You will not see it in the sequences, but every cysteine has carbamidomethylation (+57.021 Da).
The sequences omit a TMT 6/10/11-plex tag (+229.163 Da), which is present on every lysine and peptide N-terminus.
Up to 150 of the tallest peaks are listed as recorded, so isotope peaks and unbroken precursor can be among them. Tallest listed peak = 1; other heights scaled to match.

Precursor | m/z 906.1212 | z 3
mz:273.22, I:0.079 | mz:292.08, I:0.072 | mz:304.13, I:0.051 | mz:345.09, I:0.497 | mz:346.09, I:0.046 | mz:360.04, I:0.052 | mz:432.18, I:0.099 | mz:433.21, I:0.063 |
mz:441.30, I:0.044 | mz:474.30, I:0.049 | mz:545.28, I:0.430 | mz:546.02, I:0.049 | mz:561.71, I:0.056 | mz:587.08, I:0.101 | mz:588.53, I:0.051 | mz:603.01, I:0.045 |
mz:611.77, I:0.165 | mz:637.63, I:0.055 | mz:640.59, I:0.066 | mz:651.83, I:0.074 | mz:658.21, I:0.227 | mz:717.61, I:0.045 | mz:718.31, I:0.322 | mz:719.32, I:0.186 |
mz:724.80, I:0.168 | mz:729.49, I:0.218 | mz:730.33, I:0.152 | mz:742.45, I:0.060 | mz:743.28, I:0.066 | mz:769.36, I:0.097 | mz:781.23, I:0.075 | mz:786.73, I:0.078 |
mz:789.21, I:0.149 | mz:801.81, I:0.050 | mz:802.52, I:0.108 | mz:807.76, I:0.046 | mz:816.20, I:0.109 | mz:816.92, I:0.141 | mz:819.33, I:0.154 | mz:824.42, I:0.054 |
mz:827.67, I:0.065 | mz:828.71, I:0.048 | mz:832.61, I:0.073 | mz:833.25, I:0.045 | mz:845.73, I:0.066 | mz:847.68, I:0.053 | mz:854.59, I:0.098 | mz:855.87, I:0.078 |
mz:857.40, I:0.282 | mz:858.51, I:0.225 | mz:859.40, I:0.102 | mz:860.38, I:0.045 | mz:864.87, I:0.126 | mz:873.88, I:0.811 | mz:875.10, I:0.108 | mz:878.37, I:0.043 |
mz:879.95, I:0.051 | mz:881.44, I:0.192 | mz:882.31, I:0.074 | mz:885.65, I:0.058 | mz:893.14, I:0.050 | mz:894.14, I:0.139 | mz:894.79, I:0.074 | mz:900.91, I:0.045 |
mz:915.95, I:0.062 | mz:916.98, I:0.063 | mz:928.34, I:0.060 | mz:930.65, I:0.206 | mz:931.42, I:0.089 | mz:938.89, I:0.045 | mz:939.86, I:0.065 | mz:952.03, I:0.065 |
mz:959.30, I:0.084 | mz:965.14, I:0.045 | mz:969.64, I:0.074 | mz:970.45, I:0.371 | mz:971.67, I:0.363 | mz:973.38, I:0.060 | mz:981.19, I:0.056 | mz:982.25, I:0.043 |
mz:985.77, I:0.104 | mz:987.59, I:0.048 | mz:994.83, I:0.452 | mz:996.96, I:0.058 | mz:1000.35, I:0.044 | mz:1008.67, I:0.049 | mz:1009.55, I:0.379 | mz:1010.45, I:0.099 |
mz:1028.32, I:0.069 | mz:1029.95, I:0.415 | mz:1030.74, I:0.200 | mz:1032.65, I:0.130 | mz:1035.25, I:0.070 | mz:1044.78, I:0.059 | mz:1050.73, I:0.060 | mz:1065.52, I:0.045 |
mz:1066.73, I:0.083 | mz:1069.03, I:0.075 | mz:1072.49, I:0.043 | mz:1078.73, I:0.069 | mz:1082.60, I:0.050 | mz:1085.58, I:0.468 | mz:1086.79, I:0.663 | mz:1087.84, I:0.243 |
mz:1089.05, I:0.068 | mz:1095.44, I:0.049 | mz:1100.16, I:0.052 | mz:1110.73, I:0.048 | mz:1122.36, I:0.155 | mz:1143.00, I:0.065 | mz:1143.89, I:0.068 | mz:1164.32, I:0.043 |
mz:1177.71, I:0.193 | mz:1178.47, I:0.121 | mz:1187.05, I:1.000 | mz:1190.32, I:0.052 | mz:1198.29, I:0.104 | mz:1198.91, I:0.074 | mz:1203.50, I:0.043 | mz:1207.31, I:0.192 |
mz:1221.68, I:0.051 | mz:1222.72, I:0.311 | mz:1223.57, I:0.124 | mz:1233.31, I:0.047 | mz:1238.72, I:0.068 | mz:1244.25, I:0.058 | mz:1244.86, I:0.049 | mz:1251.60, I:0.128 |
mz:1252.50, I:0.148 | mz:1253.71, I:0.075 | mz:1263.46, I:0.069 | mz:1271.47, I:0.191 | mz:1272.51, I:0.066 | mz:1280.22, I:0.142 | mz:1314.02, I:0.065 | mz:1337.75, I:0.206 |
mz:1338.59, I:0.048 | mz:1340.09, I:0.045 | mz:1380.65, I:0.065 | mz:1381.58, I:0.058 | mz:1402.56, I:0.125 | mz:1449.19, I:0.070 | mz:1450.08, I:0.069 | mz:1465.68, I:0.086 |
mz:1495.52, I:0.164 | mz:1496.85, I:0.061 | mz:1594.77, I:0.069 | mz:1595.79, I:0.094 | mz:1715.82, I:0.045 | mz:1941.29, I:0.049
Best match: N(+0.98)ELMYQLEQDHDLQAILQER 0.98
PTMs: deamidation on N1 | Formula: C114[13C]4H187N30[15N]O40S | Calculated mass: 2715.3377 Da | Precursor error: +1.5 ppm | Matched intensity: 54% | Bonds covered: 19 of 19 | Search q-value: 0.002 | Protein match: ATP-dependent RNA helicase A (DHX9, Q08211) | Residues: 366-385 | Taxon: Homo sapiens
Explained peaks: 1187.05 y19^2+, 873.88 b12^2+, 1086.79 b16^2+, 345.09 b1, 1085.58 y9, 994.83 b14^2+, 545.28 y4, 1029.95 b15^2+, 1009.55 b6, 970.45 y8, 718.31 b4, 1222.72 y10, 857.40 y7, 658.21 y5, 729.49 y6, 930.65 b13^2+, 1337.75 y11, 1177.71 y19-18^2+, 881.44 b5, 1207.31 b18^2+, 1271.47 b19^2+, 719.32 b4 M+1, 611.77 y10^2+, 1122.36 y18^2+ or b7, 1251.60 b8, 864.87 b12-18^2+, 1223.57 y10 M+1, 816.20 b11^2+, 1198.29 b18-18^2+, 587.08 b3, 432.18 y3, 1010.45 b6 M+1, 854.59 y14^2+, 1465.68 y12, 882.31 b5 M+1, 1594.77 y13, 1143.00 b17^2+, 304.13 y2, 474.30 b2, 1338.59 y11 M+1, 1065.52 y17^2+

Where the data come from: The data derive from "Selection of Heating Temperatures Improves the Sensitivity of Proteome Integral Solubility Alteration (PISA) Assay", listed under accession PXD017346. Sampled organism(s): Homo sapiens. Proteins were cut into peptides with trypsin. Tandem mass spectra were obtained on Orbitrap Fusion by means of CID fragmentation. The fragment scans are low resolution (about ±0.5 m/z).